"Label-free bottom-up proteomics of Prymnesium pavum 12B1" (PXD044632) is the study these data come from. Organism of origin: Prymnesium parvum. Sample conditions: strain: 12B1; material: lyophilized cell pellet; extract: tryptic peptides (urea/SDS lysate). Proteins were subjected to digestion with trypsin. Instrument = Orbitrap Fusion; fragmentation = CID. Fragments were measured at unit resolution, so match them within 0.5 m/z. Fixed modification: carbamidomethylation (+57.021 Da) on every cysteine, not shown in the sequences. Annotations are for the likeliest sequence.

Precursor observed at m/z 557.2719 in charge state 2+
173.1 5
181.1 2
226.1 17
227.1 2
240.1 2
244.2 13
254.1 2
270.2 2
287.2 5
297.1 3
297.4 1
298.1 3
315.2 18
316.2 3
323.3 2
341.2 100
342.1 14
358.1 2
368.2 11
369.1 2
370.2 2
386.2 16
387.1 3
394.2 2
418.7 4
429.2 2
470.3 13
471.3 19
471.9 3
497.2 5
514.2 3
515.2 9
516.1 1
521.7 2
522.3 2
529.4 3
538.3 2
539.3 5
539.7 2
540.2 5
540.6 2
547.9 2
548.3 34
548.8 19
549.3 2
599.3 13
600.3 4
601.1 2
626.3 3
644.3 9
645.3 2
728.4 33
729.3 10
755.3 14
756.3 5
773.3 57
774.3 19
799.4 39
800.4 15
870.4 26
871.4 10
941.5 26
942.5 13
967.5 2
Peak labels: b2+ at 173.1, b3-H2O+ at 226.1, b3+ or y2+ at 244.2, a4+ at 287.2, b4-H2O+ at 297.1, b4+ at 315.2, y3+ at 341.2, b5-H2O+ at 368.2, b5-H2O+ isotope at 369.1, b5+ at 386.2, b5+ isotope at 387.1, y4+ at 470.3, y9++ at 471.3, b6-H2O+ at 497.2, b6+ at 515.2, b6+ isotope at 516.1, y10++ at 521.7, parent-H2O++ at 548.3, y5+ at 599.3, y5+ isotope at 600.3, b7-H2O+ at 626.3, b7+ at 644.3, b7+ isotope at 645.3, y6+ at 728.4, y6+ isotope at 729.3, b8-H2O+ at 755.3, b8-H2O+ isotope at 756.3, b8+ at 773.3, b8+ isotope at 774.3, y7+ at 799.4, y7+ isotope at 800.4, y8+ or b9+ at 870.4, y9+ at 941.5, y9+ isotope at 942.5, b10+ at 967.5
Interpretation: ATAAAEEEPPK (very strong)
PTMs: none | Chemical formula: C47H76N12O19 | Intensity explained: 84% | Backbone bonds with an ion: 8 of 10 | Neutral mass: 1112.529 Da | Peptide ends: one end was not made by the enzyme | Stretches of unproven order: none